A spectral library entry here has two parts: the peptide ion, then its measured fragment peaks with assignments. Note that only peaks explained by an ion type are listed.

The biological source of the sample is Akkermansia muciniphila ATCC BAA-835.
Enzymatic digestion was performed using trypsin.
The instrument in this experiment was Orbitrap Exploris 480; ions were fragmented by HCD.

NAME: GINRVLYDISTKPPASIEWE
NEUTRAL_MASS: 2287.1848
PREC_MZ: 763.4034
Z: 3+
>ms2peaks
159.092 (100) = imm W
978.036 (55) = b18²⁺
334.140 (45) = y2
931.501 (38) = b8
595.305 (28) = int PPASIE
1044.585 (25) = b9
1360.750 (20) = b12
969.524 (19) = b18-NH3²⁺
148.060 (19) = y1
1233.656 (17) = b11 isotope
1232.661 (17) = b11
928.443 (16) = y8
102.055 (14) = imm E
969.025 (13) = b18-H2O²⁺
913.515 (13) = b17²⁺
856.975 (12) = b16²⁺
816.477 (12) = b7
653.407 (11) = b6
1131.619 (11) = b10
266.150 (10) = int PPA
847.967 (9) = b16-H2O²⁺
Assignment confidence: 0.99

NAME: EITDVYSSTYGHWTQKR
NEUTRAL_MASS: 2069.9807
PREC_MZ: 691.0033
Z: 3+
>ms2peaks
757.364 (100) = y12²⁺
215.139 (82) = a2
914.936 (61) = y15²⁺
675.831 (58) = y11²⁺
864.412 (33) = y14²⁺
806.898 (29) = y13²⁺
441.198 (29) = b4-H2O
912.481 (27) = y7
217.082 (22) = int TD
175.119 (22) = y1
632.314 (21) = y10²⁺
718.402 (21) = y5
1075.541 (14) = y8
243.134 (14) = b2
136.076 (13) = imm Y
316.150 (13) = int TDV
532.321 (13) = y4
855.458 (12) = y6
326.171 (12) = b3-H2O
748.357 (12) = y12-H2O²⁺
225.123 (11) = b2-H2O
1350.651 (11) = y11
588.798 (10) = y9²⁺
538.275 (8) = y8²⁺
906.427 (8) = y15-NH3²⁺
1176.586 (8) = y9
1263.624 (8) = y10
905.931 (7) = y15-H2O²⁺
459.208 (7) = b4
110.072 (6) = imm H
540.268 (6) = b5-H2O
667.321 (5) = y11-NH3²⁺
666.823 (5) = y11-H2O²⁺
102.055 (5) = a1
431.277 (4) = y3
1513.707 (4) = y12
456.745 (4) = y7²⁺
189.087 (4) = int ST
251.103 (4) = int YS
428.232 (3) = y6²⁺
Assignment confidence: 0.99

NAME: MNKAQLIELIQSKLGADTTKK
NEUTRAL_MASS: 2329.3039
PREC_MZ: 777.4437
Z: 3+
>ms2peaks
129.102 (100) = y1-H2O
979.071 (56) = y18²⁺
720.388 (42) = y7
833.473 (41) = y8
943.554 (34) = y17²⁺
1048.600 (30) = y10
771.770 (29) = prec-NH3³⁺
445.224 (26) = b4
695.750 (25) = y19³⁺
879.525 (25) = y16²⁺
104.053 (24) = imm M
1176.658 (23) = y11
822.981 (23) = y15²⁺
147.113 (20) = y1
766.436 (20) = y14²⁺
477.303 (19) = y4
928.495 (19) = b8
246.091 (17) = b2
1043.124 (16) = y19²⁺
686.365 (15) = b6
1041.577 (15) = b9
961.571 (15) = y9
733.763 (14) = y20³⁺
243.145 (13) = int NK
935.044 (13) = y17-NH3²⁺
771.447 (13) = prec-H2O³⁺
374.186 (12) = b3
1159.634 (12) = y11-NH3
799.449 (11) = b7
573.281 (11) = b5
1289.742 (11) = y12
701.917 (10) = y13²⁺
313.187 (9) = int AQL
427.212 (9) = b4-H2O
357.161 (9) = b3-NH3
580.326 (9) = y11-NH3²⁺
130.086 (9) = y1-NH3
1154.659 (9) = b10
275.208 (8) = y2
216.134 (8) = int SK
588.832 (8) = y11²⁺
645.373 (8) = y12²⁺
101.071 (8) = imm Q
464.748 (8) = b8²⁺
242.150 (8) = int QL
970.056 (7) = y18-H2O²⁺
1100.147 (7) = y20²⁺
428.198 (7) = b4-NH3
663.366 (6) = y6
200.103 (6) = int AQ
1531.856 (6) = y14
797.465 (6) = b14-NH3²⁺
521.292 (6) = b9²⁺
592.331 (6) = y5
524.801 (6) = y10²⁺
229.064 (6) = b2-NH3
579.827 (5) = y11-H2O²⁺
805.972 (5) = b14²⁺
469.305 (5) = int LIEL
230.150 (5) = y4-H2O²⁺
934.548 (5) = y17-H2O²⁺
911.471 (4) = b8-NH3
927.514 (4) = b17²⁺
1282.717 (4) = b11
Assignment confidence: 0.99